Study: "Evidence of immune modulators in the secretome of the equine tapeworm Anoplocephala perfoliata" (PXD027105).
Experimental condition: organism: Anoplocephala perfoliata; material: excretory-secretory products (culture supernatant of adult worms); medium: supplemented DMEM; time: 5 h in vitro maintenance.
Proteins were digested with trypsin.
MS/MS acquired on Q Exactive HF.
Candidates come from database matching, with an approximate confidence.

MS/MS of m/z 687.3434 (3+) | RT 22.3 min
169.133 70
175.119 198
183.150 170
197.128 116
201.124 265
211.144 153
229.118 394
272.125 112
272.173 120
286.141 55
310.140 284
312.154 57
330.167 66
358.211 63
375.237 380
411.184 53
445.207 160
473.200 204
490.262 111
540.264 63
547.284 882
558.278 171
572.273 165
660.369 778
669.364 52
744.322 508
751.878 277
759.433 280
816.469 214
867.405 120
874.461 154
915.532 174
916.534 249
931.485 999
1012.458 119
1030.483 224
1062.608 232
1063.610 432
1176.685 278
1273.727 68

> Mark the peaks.
- y1, 175.119
- a2, 201.124
- b2, 229.118
- int VGD, 272.125
- int IGD, 286.141
- int PPD, 310.140
- int VET-H2O, 312.154
- int VET, 330.167
- y3-NH3, 358.211
- y3, 375.237
- int PPDY, 473.200
- y4, 490.262
- b5-H2O, 540.264
- y5, 547.284
- b5, 558.278
- int PPDYV, 572.273
- y6, 660.369
- y14^2, 751.878
- y7, 759.433
- b8, 867.405
- y8, 874.461
- y9, 931.485
- b9-H2O, 1012.458
- b9, 1030.483

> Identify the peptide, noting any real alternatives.
VEVETPPDYVGDVIGDLSR (confident)

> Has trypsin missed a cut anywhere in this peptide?
None.

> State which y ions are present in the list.
y1, y3, y4, y5, y6, y7, y8, y9 and y14.

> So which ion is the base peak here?
Ion: y9. m/z: 931.485. Corresponds to the last 9 residues (GDVIGDLSR), charge 1+.